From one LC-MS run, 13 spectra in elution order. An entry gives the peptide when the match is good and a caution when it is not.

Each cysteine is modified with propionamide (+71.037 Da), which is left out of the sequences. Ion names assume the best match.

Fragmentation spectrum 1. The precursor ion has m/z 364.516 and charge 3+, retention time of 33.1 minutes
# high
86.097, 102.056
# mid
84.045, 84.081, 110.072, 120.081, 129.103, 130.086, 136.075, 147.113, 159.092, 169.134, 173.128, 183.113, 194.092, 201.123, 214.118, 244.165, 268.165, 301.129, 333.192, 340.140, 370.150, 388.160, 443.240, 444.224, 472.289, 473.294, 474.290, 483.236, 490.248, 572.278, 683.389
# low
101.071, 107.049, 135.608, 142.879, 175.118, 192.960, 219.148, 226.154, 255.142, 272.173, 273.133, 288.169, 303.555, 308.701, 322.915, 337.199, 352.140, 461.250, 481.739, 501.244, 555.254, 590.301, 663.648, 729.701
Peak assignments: imm L/I 86.097 | imm E 102.056 | b2 301.129 | internal SL-H2O 183.113 | imm E-H2O 84.045 | b3 388.160 | y1 147.113 | imm H 110.072 | imm K-NH3 84.081 | y3-NH3 444.224 | y1-H2O 129.103 | y4-H2O 572.278 | imm W 159.092 | b3-H2O 370.150 | y1-NH3 130.086 | b4-H2O 483.236 | y2 333.192 | y3-H2O 443.240 | imm Y 136.075 | internal SL-CO 173.128 | internal SL 201.123 | b4 501.244 | imm Q 101.071 | a2 273.133 | y3 461.250
Suggested sequence: HYSLEQWK with an M+1 precursor
How sure: 99%

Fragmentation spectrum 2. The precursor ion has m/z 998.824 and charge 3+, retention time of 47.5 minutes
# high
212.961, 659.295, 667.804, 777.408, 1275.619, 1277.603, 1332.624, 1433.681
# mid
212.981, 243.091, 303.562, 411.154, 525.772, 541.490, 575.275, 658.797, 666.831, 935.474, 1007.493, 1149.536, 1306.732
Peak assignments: y13 1275.619 | y14 1332.624 | b12++ 667.804 | y15 1433.681 | b12-NH3++ 659.295 | y7 777.408 | b11 1277.603 | y9 935.474 | b10 1149.536 | b12-H2O++ 658.797 | y14++ 666.831 | b10++ 575.275
Suggested sequence: QQHEQLNEAAQGILTGPGDASASTSQVQK with an M+1 precursor
How sure: 90%

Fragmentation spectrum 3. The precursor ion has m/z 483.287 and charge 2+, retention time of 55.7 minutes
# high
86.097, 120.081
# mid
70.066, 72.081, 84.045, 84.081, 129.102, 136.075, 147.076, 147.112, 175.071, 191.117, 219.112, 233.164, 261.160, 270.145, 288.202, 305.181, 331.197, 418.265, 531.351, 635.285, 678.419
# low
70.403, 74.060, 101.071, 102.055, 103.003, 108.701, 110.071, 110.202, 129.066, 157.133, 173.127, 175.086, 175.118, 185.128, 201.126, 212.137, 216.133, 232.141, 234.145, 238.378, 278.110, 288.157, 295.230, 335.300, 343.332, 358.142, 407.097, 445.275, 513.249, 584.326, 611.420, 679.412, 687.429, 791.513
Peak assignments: imm L/I 86.097 | imm F 120.081 | y6 678.419 | y1-H2O 129.102 | y5 531.351 | b3-H2O 270.145 | b2 175.071 | a2 147.076 | internal LF-CO 233.164 | y3 305.181 | y6-NH3++ 331.197 | y1 147.112 | internal LF 261.160 | imm K-NH3 84.081 | y4 418.265 | y2 234.145 | y7 791.513 | internal IA 185.128 | internal IA-CO 157.133 | y4-NH3++ 201.126 | y2-H2O 216.133 | b3 288.157
Suggested sequence: SSLFIIASK
How sure: 99%

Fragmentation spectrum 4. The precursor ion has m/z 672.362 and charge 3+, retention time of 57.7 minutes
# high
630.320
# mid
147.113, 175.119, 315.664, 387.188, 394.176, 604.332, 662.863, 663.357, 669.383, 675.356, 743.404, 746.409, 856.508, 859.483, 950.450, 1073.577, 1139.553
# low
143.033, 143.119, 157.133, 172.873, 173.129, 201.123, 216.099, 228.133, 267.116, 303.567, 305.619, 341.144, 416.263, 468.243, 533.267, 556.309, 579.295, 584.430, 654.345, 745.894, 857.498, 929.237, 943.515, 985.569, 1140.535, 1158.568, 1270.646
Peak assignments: y6 630.320 | y7 743.404 | y6++ 315.664 | b6 669.383 | y1 175.119 | internal ADSL 387.188 | internal LS 201.123 | y5 533.267 | internal LS-CO 173.129 | y9 943.515 | b11++ 579.295 | b4-NH3 468.243 | b5 556.309 | internal SQ 216.099
Suggested sequence: KDQLALSQADSLLPSEAAR with an M+2 precursor
How sure: 90%

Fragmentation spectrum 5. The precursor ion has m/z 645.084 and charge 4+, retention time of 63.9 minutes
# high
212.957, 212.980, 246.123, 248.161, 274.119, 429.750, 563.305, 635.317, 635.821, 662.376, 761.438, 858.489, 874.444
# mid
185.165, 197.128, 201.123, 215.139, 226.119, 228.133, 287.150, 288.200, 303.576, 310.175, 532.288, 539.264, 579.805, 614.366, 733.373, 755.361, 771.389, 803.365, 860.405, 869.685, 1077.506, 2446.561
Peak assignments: y6 662.376 | y8++ 429.750 | a2 246.123 | y8 858.489 | b2 274.119 | y5 563.305 | y7 761.438 | y2 248.161
Suggested sequence: SWASLFHDSKPSSSSLPVVSVETK with an M+2 precursor
How sure: 90%

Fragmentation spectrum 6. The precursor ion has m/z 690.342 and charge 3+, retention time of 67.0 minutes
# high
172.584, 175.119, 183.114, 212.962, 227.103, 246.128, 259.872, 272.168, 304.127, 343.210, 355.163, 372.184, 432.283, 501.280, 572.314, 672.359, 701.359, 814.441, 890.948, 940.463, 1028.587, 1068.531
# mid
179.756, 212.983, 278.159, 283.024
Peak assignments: y7 701.359 | y1 175.119 | y6 572.314 | y8 814.441 | y5 501.280 | y3 343.210 | y2 272.168 | y10 1028.587
Suggested sequence: MTGGGFGGCTVTLLEASAAPR with an M+2 precursor
How sure: 90%

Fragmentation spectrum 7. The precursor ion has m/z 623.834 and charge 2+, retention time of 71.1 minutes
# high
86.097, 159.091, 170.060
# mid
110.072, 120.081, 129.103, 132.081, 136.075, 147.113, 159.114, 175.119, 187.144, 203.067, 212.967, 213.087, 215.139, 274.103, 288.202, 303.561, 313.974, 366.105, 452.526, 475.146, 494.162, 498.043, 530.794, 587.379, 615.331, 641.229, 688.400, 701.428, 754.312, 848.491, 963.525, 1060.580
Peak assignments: imm L/I 86.097 | imm W 159.091 | imm F 120.081 | y9 1060.580 | y7 848.491 | y8 963.525 | y1 175.119 | y9++ 530.794 | y2 288.202 | internal PD 213.087 | y5 587.379 | y6 701.428 | parent-NH3++ 615.331
Suggested sequence: WPDFNTVVIR
How sure: 99%

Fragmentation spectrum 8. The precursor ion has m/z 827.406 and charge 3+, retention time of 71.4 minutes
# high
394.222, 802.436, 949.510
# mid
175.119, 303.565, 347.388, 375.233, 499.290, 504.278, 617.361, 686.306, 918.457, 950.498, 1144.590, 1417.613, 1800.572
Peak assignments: y7 802.436 | y8 949.510 | y1 175.119 | y3 375.233 | b13 1417.613 | y5 617.361 | y4 504.278
Suggested sequence: TTAELFHTNEESGLFGQLETVR with an M+1 precursor
How sure: 80%
Not ruled out: TTAELFHTN(+0.98)EESGLFGQLETVR (confidence 5%)

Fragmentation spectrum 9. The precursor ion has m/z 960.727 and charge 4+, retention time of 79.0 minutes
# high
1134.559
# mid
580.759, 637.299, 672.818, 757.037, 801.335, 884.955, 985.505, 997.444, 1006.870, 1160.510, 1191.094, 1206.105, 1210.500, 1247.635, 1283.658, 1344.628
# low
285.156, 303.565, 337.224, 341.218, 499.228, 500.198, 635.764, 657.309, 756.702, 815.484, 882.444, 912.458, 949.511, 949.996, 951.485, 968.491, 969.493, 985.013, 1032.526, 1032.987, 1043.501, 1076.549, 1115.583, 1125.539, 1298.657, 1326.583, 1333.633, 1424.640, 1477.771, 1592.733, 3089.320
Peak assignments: y20++ 1134.559 | b11 1160.510 | b10 997.444 | y20+++ isotope 757.037 | y21++ 1191.094 | y15++ 884.955 | b13 1344.628 | y22++ 1247.635 | b8 801.335 | y20+++ 756.702 | y12 1477.771 | y6 815.484 | y20-H2O++ 1125.539 | y17++ 985.013 | b5 500.198
Suggested sequence: SPEEGAETPVYLALLPSDAEGPHGEFISEKRVVQW with an M+2 precursor
How sure: 90%

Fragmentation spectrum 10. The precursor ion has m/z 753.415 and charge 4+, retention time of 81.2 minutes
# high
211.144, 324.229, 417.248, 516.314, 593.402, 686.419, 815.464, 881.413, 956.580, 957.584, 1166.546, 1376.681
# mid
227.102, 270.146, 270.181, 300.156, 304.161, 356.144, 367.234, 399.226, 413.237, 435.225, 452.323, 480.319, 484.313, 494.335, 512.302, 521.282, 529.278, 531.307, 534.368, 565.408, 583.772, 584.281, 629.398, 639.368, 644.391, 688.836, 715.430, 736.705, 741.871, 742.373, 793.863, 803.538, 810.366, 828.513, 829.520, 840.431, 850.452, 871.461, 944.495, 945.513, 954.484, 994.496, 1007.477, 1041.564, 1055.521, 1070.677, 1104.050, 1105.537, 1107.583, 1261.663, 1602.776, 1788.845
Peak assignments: y6 686.419 | y4 516.314 | y3 417.248 | y7 815.464 | b6 593.402 | internal PLL 324.229 | y20++ 1104.050 | b5 480.319 | y9 1041.564 | y9++ 521.282 | y2 304.161 | a6 565.408 | y5 629.398 | internal PEE 356.144 | b3 270.181 | internal VAE 300.156 | b4 367.234 | y7-H2O++ 399.226 | b8 803.538 | a5 452.323 | internal PLLPL 534.368 | y19++ 1055.521
Suggested sequence: LGVPLLPLPPTVYHGVAEDPEEGLVLER with an M+1 precursor
How sure: 99%

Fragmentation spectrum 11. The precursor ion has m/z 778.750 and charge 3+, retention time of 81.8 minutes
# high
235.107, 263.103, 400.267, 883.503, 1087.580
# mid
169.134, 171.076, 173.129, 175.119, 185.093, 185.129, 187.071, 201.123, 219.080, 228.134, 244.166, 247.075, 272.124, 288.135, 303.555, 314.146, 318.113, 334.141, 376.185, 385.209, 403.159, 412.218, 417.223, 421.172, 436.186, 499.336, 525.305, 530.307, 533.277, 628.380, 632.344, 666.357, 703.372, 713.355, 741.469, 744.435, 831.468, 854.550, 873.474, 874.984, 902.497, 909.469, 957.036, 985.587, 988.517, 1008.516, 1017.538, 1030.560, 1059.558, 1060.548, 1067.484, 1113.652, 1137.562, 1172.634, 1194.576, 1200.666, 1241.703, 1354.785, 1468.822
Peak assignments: b2 263.103 | a2 235.107 | y15++ 883.503 | y3 400.267 | b3 334.141 | b4-H2O 403.159 | y10 1241.703 | y5 628.380 | y1 175.119 | y6 741.469 | y9 1113.652 | internal SI 201.123 | y4 499.336 | y7 854.550 | y8 985.587 | internal IN 228.134 | internal SI-CO 173.129 | internal PSIN 412.218 | y12 1468.822 | y16++ 957.036 | b4 421.172 | y15-NH3++ 874.984 | internal PS 185.093 | y11 1354.785 | internal PSINL 525.305
Suggested sequence: DFASFPSINLQQMLIEVPKR with an M+1 precursor
How sure: 99%

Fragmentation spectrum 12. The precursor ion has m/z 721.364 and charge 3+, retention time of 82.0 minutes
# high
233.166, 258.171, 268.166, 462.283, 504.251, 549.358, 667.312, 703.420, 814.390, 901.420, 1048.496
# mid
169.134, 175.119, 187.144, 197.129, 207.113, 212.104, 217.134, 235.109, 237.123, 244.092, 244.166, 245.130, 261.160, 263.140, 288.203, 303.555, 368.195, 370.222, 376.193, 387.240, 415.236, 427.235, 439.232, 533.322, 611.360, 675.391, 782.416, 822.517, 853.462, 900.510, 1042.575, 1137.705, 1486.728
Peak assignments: y7 901.420 | y5 667.312 | y4 504.251 | y6 814.390 | y8 1048.496 | a2 233.166 | internal PVA 268.166 | y3 376.193 | internal PVAF 415.236 | b2 261.160 | y13 1486.728 | internal PVAFPV 611.360 | b6 675.391 | y1 175.119 | internal PVGNA 439.232 | b10 1042.575 | internal PVGN 368.195
Suggested sequence: FLPVAFPVGNAFSFYQSNR with an M+1 precursor
How sure: 95%
Not ruled out: FLPVAFPVGN(+0.98)AFSFYQSNR (confidence 5%)

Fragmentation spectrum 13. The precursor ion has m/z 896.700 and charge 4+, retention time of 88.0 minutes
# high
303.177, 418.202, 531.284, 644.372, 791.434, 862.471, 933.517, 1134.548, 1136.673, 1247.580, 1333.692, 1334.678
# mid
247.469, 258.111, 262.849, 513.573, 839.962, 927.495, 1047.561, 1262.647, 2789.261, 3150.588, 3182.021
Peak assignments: y7 862.471 | y2 303.177 | y6 791.434 | y3 418.202 | y12 1333.692 | y4 531.284 | y8 933.517 | y5 644.372 | b12 1247.580 | y9 1047.561 | y11 1262.647
Suggested sequence: DGDSNAAVIQYLLLAEQGYEVAQSNAAFILDQR with an M+1 precursor
How sure: 90%

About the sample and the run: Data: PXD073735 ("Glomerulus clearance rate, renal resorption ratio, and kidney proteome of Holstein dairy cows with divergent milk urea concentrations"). Sample origin: Bos taurus. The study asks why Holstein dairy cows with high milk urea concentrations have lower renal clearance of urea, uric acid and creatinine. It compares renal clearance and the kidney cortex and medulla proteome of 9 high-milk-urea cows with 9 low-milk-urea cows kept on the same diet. The sample: strain: German Holstein; material: kidney cortex and medulla; medium: total mixed ration, 15% crude protein. Proteins were digested with trypsin. The mass spectrometer used for acquisition was Q Exactive HF.